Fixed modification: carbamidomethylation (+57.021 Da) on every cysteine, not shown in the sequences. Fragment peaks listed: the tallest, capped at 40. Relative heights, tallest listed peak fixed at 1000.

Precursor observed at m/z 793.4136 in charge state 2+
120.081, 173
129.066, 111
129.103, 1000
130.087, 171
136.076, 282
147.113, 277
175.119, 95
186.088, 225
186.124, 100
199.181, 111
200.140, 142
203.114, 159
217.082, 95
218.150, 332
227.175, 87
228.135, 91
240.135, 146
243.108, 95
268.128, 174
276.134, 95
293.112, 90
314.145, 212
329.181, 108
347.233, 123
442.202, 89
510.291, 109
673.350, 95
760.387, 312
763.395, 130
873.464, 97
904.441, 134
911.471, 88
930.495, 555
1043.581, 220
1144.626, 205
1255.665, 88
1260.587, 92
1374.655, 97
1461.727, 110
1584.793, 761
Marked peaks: b2 = 129.066, y1-H2O = 129.103, y1-NH3 = 130.087, Imm-Y = 136.076, y1 = 147.113, b3 = 186.088, GGQ internal = 243.108, b4 = 314.145, y3 = 347.233, b5 = 442.202, y4 = 510.291, y5 = 673.350, y6 = 760.387, y7 = 873.464, y8 = 930.495, y9 = 1043.581, y10 = 1144.626, y11-NH3 = 1255.665
Peptide candidates:
- AGGQQTLGISYYSLK (0.99)
Molecular formula: C71H112N18O23 | Monoisotopic mass: 1584.8148 Da | Mass error: -1.3 ppm | Explained intensity: 56% | Bond coverage: 12 of 14 | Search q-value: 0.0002 | Neutral mass: 1584.813 Da | Residues whose order the peaks leave open: A1-G2, S13-L14

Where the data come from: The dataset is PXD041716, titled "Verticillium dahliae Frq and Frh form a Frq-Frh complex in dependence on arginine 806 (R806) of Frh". Taxon: Verticillium dahliae JR2. Recorded for this sample: strain: JR2; material: mycelium; medium: simulated xylem medium; time: 2 days; extract: GFP pull-down eluate. Enzymatic digestion was performed using trypsin. Spectra were acquired on Q Exactive HF. Fragment m/z values are singly charged equivalents where a charge could be assigned, and as recorded otherwise.